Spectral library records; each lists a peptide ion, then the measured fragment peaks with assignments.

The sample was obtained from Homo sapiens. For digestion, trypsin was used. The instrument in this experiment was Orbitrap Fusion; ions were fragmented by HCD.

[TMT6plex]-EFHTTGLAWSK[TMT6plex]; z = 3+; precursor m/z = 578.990
120.08 20 Imm-F
132.08 9
136.08 10
159.08 8 internal TG
159.09 29 Imm-W
226.26 25
230.17 55 cleaved tag
242.11 11
308.18 57
322.17 42 b3²⁺
322.67 12
349.69 27
350.68 13
358.70 12
359.21 31 b1
363.69 24 b4-H2O²⁺
372.70 26 b4²⁺
376.27 43 y1
391.22 7
392.20 14
400.22 10
405.21 19
414.22 26 b5-H2O²⁺
420.71 24
423.22 8 b5²⁺
429.72 35
433.72 14
442.73 77 b6-H2O²⁺
451.73 38 b6²⁺
463.31 100 y2
478.28 8 a2
494.27 13
506.28 57 b2
615.34 11 y9²⁺
643.34 30 b3
649.38 62 y3
672.39 11
720.42 42 y4
890.53 11 y6
902.44 11 b6
Est. probability: 0.99

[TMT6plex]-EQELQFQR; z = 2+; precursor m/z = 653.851
120.08 63 Imm-F
158.09 12 y1-NH3
165.10 11
175.12 80 y1
188.16 12
226.28 16
230.17 98 cleaved tag
248.18 22
258.11 10 internal QE
268.14 11
269.12 12
276.13 13 internal QF
286.15 19 y2-NH3
301.21 24
331.22 22 a1
359.21 32 b1
365.20 10
416.19 11
433.22 15 y3-NH3
487.27 26 b2
554.35 44
578.30 10 y4
588.32 18 a3
601.39 12
616.31 94 b3
625.42 18
645.34 11 p-NH3²⁺
691.39 35 y5
729.40 66 b4
746.42 15
820.42 12 y6
829.46 17 a5
857.45 70 b5
948.49 31 y7
1004.52 19 b6
1077.52 17
1131.55 10
1132.56 23
1148.57 35
1149.57 100
Est. probability: 0.99

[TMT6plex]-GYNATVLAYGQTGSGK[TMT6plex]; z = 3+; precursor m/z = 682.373
136.08 52 Imm-Y
158.09 6
175.12 34
207.11 6
226.26 10
230.17 43 cleaved tag
248.18 100
345.22 34
351.17 7
359.69 30
368.69 6
376.27 14 y1
409.22 27
433.30 25 y2
509.25 9
509.74 28
520.33 19 y3
564.29 11 b3
577.35 48 y4
632.32 9
635.33 16 b4
667.40 7
678.40 33 y5
718.37 31 b5-H2O
736.38 49 b5
761.38 8
807.45 9 a6
817.43 9
828.40 6
835.45 64 b6
863.48 16 y7
948.53 28 b7
1017.49 7
1018.48 24
1019.57 22 b8
1026.54 8 y8
1097.56 7
1115.52 32
1204.57 10
1205.57 19
Est. probability: 0.99

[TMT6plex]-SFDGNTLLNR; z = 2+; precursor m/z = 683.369
158.09 16 y1-NH3
175.12 83 y1
188.16 15
226.27 20
230.17 94 cleaved tag
248.18 17
255.11 15
272.13 25 y2-NH3
289.16 11 y2
289.20 17 a1
317.20 22 b1
376.27 9
385.21 10 y3-NH3
402.24 10 y3
403.20 9
417.20 10
464.26 11
579.30 58 b3
636.32 19 b4
661.35 9
674.36 12 p-H2O²⁺
674.85 14 p-NH3²⁺
750.36 46 b5
751.36 11
787.44 100 y7
807.38 14
823.41 20 a6
833.40 21 b6-H2O
851.41 57 b6
902.45 12
936.49 10
946.47 11
964.49 23 b7
1049.54 16 y9
1136.56 20
1190.56 13
1191.59 21
1192.58 18
1207.61 23
1208.60 60
Est. probability: 0.99